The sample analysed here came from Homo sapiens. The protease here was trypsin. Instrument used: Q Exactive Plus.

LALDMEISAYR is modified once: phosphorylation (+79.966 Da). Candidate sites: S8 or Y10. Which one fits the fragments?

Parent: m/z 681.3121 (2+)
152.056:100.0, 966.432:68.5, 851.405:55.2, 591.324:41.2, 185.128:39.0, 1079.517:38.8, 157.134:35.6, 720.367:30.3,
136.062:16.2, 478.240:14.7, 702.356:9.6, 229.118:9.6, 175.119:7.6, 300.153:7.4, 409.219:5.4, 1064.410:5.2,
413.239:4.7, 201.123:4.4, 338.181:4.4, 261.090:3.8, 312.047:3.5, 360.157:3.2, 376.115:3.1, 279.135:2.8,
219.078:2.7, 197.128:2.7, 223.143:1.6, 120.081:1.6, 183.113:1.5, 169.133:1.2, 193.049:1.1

Modification at S8 explains y2 at 338.181 and y3 at 409.219; modification at Y10 does not. The position is S8, as in LALDMEIS(+79.97)AYR.

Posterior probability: 0.99
Annotation: 175.119 [y1 +R] | 338.181 [y2 +Y] | 409.219 [y3 +A] | 1064.410 [y8] | 185.128 [b2 +LA] | 413.239 [b4 +LD] | 478.240 [y4-H3PO4] | 591.324 [y5-H3PO4] | 720.367 [y6-H3PO4] | 851.405 [y7-H3PO4] | 966.432 [y8-H3PO4] | 1079.517 [y9-H3PO4] | 157.134 [a2] | 201.123 [internal LD-CO] | 229.118 [internal LD] | 261.090 [internal ME] | 300.153 [internal ALD] | 360.157 [internal LDM] | 376.115 [internal DME]